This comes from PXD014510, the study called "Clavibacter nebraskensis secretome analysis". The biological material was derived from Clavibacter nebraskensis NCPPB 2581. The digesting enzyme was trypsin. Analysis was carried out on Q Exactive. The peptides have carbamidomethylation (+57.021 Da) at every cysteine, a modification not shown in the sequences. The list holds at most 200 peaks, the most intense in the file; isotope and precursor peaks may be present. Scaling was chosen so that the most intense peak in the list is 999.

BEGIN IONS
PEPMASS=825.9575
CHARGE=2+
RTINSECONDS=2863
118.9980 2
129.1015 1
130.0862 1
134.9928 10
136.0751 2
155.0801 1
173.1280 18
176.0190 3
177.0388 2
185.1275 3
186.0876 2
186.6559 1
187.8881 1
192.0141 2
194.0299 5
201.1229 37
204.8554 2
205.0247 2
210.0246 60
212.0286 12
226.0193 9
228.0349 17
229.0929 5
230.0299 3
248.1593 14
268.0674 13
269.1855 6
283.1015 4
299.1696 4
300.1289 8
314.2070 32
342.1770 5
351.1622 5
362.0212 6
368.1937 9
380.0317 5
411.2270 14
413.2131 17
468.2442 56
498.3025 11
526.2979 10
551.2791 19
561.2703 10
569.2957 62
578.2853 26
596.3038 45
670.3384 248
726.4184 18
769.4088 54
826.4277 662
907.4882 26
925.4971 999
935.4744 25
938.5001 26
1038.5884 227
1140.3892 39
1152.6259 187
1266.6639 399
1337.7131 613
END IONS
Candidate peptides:
#1 SLIANNIVGVTTGYTK (near certain, 98%)
Molecular formula: C73H123N19O24
Theoretical neutral mass: 1649.8988 Da
Explained intensity: 76%
Bond coverage: 12 of 15
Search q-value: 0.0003
Protein match: Large ribosomal subunit protein uL6 (rplF, A0AAI9EK53)
Neutral mass: 1649.900 Da
Peak labels: [(925.4971, "y9"), (1337.7131, "y13"), (1266.6639, "y12"), (670.3384, "y6"), (1038.5884, "y10"), (1152.6259, "y11"), (569.2957, "y5"), (468.2442, "y4"), (769.4088, "y7"), (596.3038, "b6-17"), (201.1229, "b2"), (314.2070, "b3"), (907.4882, "y9-18"), (551.2791, "y5-18"), (726.4184, "b7"), (173.1280, "a2"), (413.2131, "int. IANN"), (411.2270, "y3"), (248.1593, "y2"), (300.1289, "int. ANN"), (342.1770, "int. NNI"), (229.0929, "int. NN"), (299.1696, "int. IAN"), (185.1275, "int. IA"), (186.0876, "int. AN"), (136.0751, "Y immonium"), (129.1015, "y1-18"), (130.0862, "y1-17")]